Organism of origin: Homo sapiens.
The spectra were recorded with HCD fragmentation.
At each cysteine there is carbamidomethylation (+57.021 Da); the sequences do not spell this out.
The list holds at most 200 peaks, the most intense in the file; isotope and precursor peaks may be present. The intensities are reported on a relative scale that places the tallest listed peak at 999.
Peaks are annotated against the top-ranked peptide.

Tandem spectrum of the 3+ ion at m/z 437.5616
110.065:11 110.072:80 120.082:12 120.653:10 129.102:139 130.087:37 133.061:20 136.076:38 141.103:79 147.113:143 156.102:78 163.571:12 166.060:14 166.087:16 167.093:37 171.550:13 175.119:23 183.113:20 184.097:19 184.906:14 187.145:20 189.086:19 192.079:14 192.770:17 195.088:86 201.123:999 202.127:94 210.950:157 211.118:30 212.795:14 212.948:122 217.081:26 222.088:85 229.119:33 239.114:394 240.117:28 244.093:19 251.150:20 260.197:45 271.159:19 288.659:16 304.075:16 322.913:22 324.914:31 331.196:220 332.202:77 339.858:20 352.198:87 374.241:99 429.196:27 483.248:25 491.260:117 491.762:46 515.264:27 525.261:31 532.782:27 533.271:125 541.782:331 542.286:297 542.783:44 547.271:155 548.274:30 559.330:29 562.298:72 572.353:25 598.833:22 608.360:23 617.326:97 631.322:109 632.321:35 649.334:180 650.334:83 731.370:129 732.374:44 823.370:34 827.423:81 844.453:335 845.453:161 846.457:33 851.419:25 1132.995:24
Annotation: y1 +K = 147.11 | y2 +L = 260.20 | y3 +N = 374.24 | y5 +NE = 617.33 | y6 +N = 731.37 | y7 +L = 844.45 | y8^2 +H = 491.26 | y9^2 +T = 541.78 | b2 +N(+0.98)I = 229.12 | y1-18 = 129.10 | y1-17 = 130.09 | y7-17 = 827.42 | y9-18^2 = 532.78 | y9-17^2 = 533.27 | b5-18 = 562.30 | a2 = 201.12 | internal-TH-28 = 211.12 | internal-TH = 239.11 | internal-NE = 244.09 | internal-HL = 251.15 | internal-ITH = 352.20 | immonium H = 110.07 | a2 isotope = 202.13 | internal-TH isotope = 240.12 | y8^2 isotope = 491.76 | y9^2 isotope = 542.29 | y9^2 2nd isotope = 542.78 | y6 isotope = 732.37 | y7 isotope = 845.45 | y7 2nd isotope = 846.46
Top hit: N(+0.98)ITHLNNENLK
Confidence in the match: 99%
PTMs: deamidation on N1; Precursor error: +0.3 ppm; Backbone bonds with an ion: 8 of 10; Source protein: Cyclin-dependent kinase 5 activator 1 (CDK5R1, Q15078); Precursor neutral mass: 1309.663 Da